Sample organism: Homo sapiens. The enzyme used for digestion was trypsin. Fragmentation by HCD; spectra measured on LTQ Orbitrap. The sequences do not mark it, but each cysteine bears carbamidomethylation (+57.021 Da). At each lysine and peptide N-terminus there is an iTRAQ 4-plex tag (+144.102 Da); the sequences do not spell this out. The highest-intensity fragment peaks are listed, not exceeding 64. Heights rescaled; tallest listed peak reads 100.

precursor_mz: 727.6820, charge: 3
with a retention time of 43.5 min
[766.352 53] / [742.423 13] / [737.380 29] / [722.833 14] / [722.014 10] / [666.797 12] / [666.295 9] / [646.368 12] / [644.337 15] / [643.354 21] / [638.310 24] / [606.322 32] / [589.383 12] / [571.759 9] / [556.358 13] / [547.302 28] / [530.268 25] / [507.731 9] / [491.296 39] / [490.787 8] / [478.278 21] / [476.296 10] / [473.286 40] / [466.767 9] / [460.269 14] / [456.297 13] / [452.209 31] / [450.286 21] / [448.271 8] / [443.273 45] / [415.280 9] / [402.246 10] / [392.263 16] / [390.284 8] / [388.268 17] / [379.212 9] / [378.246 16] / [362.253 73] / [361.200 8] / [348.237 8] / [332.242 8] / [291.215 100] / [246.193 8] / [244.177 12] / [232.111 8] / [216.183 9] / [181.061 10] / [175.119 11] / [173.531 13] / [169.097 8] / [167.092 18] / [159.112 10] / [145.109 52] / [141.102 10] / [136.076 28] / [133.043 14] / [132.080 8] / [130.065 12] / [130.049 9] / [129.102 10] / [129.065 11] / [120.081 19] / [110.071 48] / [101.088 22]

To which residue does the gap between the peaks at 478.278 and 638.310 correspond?
A difference of 160.032 is observed; it matches cysteine (C) with carbamidomethylation, residue mass 160.031.

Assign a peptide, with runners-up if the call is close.
FSVCVLGDQQHCDEAK
ID confidence: very high

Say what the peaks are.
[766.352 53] y5 / [742.423 13] ? / [737.380 29] b5 / [722.833 14] y11^2 / [722.014 10] precursor-NH3^3 / [666.797 12] y10^2 iso1 / [666.295 9] y10^2 / [646.368 12] ? / [644.337 15] ? / [643.354 21] ? / [638.310 24] b4 / [606.322 32] y4 / [589.383 12] ? / [571.759 9] y8-NH3^2 / [556.358 13] ? / [547.302 28] ? / [530.268 25] ? / [507.731 9] y7-NH3^2 / [491.296 39] y3 / [490.787 8] ? / [478.278 21] b3 / [476.296 10] ? / [473.286 40] y3-H2O / [466.767 9] ? / [460.269 14] b3-H2O / [456.297 13] ? / [452.209 31] y6^2 / [450.286 21] a3 / [448.271 8] ? / [443.273 45] ? / [415.280 9] ? / [402.246 10] ? / [392.263 16] ? / [390.284 8] ? / [388.268 17] ? / [379.212 9] b2 / [378.246 16] ? / [362.253 73] y2 / [361.200 8] b2-H2O / [348.237 8] ? / [332.242 8] ? / [291.215 100] y1 / [246.193 8] ? / [244.177 12] ? / [232.111 8] ? / [216.183 9] ? / [181.061 10] ? / [175.119 11] ? / [173.531 13] ? / [169.097 8] ? / [167.092 18] ? / [159.112 10] ? / [145.109 52] tag ion / [141.102 10] ? / [136.076 28] ? / [133.043 14] imm(C(cam)) / [132.080 8] ? / [130.065 12] ? / [130.049 9] ? / [129.102 10] ? / [129.065 11] ? / [120.081 19] imm(F) / [110.071 48] imm(H) / [101.088 22] ?

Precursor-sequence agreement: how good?
We calculate m/z 727.6817, so the error is +0.3 ppm.

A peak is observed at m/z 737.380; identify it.
Peak m/z 737.380 -> b5: the first 5 residues (FSVCV), charge 1+.

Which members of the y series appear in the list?
y1, y2, y3, y4, y5, y6, y10 and y11.

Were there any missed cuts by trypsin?
There are none.